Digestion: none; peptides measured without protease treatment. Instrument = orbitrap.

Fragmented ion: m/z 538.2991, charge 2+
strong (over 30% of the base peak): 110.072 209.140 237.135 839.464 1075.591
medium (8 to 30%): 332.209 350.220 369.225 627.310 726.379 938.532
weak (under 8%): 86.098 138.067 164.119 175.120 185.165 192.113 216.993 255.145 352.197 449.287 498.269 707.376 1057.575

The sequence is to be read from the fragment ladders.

The precursor sits at m/z 538.2991 with charge 2+, so the neutral mass is 1074.584 Da.

y ladder, starting at 19.018 for water plus a proton, read from the C-terminus:
y1 175.120: +156.102 = R
y3 369.225: +194.105 = perhaps P + P
y4 498.269: +129.044 = E
y5 627.310: +129.041 = E
y6 726.379: +99.069 = V
y7 839.464: +113.085 = L/I
y8 938.532: +99.068 = V
MH+ exceeds the last y ion by 137.06, corresponding to H

Reading from the N-terminal end, the b series starts at a proton (1.007):
b2 237.135: +236.128 = perhaps H + V (order unknown)
b3 350.220: +113.085 = L/I
b4 449.287: +99.067 = V
b6 707.376: +258.089 = perhaps E + E
MH+ minus water minus the last b ion: 350.20 = a stretch that the mass alone does not identify

Reading, N- to C-terminus: HVLVEE[194.105 Da]R (unresolved stretches are given as masses). Each L may be isoleucine.

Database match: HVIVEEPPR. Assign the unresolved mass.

194.105 = PP (calculated 194.106)
The peptide's calculated mass is 1074.582 Da.

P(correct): 0.99
Peak assignments: y1 (175.120) | y3 (369.225) | y4 (498.269) | y5 (627.310) | y6 (726.379) | y7 (839.464) | y8 (938.532) | b2 (237.135) | b3 (350.220) | b4 (449.287) | b6 (707.376) | y2-NH3 (255.145) | y3-NH3 (352.197) | b3-H2O (332.209) | a2 (209.140) | precursor (1075.591) | immonium L/I (86.098) | immonium H (110.072)